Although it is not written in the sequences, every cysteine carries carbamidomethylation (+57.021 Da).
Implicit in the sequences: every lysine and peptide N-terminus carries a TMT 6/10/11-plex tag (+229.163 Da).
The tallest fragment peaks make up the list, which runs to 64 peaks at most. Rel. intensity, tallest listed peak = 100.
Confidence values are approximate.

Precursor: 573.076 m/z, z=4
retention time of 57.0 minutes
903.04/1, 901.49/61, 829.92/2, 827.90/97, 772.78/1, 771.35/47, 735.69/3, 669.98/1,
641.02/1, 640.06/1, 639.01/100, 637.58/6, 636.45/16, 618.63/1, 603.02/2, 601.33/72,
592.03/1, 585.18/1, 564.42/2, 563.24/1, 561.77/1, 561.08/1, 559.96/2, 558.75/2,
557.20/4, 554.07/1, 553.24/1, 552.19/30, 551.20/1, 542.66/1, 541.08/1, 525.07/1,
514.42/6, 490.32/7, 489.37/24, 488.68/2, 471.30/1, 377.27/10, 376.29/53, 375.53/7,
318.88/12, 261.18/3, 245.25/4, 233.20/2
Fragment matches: 376.29 (y1 +K); 489.37 (y2 +L); 245.25 (y2(2+)); 636.45 (y3 +F); 318.88 (y3(2+)); 375.53 (y4(2+) +I); 771.35 (b12(2+)); 827.90 (b13(2+) +I); 490.32 (y2 13C); 637.58 (y3 13C)
Putative IDs:
1) FDLSQNHPLGMAIFLK | 99%
Mods: only the fixed ones
Theoretical neutral mass: 2288.2757 Da
Source protein: Fatty acid synthase (FASN, P49327)
Species: Homo sapiens

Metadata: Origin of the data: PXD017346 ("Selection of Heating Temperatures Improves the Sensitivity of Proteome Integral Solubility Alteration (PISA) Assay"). The analysed material came from Homo sapiens. Sample conditions: material: cell line lysate. Proteolysis was carried out with trypsin. Spectra were acquired by CID fragmentation; the instrument was Orbitrap Fusion. Fragments were measured at unit resolution, so match them within 0.5 m/z.